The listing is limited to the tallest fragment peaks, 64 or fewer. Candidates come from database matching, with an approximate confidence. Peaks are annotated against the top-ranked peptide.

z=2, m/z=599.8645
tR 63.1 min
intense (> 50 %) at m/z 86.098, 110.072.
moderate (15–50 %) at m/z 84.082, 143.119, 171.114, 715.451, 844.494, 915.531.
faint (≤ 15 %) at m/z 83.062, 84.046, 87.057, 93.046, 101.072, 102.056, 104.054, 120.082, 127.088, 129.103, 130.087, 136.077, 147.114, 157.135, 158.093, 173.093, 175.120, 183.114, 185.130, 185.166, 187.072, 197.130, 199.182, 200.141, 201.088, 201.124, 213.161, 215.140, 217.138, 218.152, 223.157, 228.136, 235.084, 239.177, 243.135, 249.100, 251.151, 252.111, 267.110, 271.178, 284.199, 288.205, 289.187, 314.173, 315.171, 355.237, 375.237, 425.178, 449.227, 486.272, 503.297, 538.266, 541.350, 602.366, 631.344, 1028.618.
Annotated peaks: 84.05: immonium E-H2O | 86.10: immonium L/I | 101.07: immonium Q | 102.06: immonium E | 143.12: a(2) | 157.14: int IA-CO | 158.09: y(1)-NH3 | 171.11: b(2) | 173.09: int AE-CO | 175.12: y(1) | 183.11: int SL-H2O | 185.13: int IA | 185.17: int VI-CO | 200.14: int VQ-CO | 201.09: int AE | 201.12: int SL | 213.16: int VI | 215.14: int EL-CO | 228.14: int VQ | 243.14: int EL | 271.18: y(2)-NH3 | 284.20: b(3) | 288.21: y(2) | 314.17: int IAE | 315.17: int VQS | 355.24: b(4) | 375.24: y(3) | 486.27: y(4)-NH3 | 503.30: y(4) | 602.37: y(5) | 715.45: y(6) | 844.49: y(7) | 915.53: y(8) | 1028.62: y(9)
Peptide call: AVIAELVQSLR
Chance of being right: 99%
PTMs: none | Calculated monoisotopic mass: 1197.7081 Da | Error: +5.3 ppm | Explained intensity: 63% | Backbone bonds with an ion: 9 of 10 | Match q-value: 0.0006

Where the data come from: Taxon: Mycolicibacterium smegmatis MC2 155. The protease here was trypsin. Analysis was carried out on Q Exactive.